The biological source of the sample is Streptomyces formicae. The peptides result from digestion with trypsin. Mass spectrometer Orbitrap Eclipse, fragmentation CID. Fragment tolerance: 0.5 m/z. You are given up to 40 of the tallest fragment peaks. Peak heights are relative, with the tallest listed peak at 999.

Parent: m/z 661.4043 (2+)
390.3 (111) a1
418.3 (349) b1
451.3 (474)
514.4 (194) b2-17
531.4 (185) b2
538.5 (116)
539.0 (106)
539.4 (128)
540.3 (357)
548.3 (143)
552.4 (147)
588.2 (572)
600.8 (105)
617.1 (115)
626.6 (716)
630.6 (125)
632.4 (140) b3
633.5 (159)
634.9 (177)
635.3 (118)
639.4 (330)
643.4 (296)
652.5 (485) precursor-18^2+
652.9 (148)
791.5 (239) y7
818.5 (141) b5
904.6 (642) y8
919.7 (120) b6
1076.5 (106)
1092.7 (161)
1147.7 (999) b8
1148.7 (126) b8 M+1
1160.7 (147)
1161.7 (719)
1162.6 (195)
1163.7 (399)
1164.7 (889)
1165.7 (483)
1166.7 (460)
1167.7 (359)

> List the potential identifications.
* (+304.21)-LLTSVTLDR, probability 0.99

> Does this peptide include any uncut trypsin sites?
No missed cleavages.

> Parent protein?
HMP-PP hydrolase (Pyridoxal phosphatase) Cof (KY5_3987, A0A291QC26), residues 89 to 97 (other genes whose proteins hold it: 1).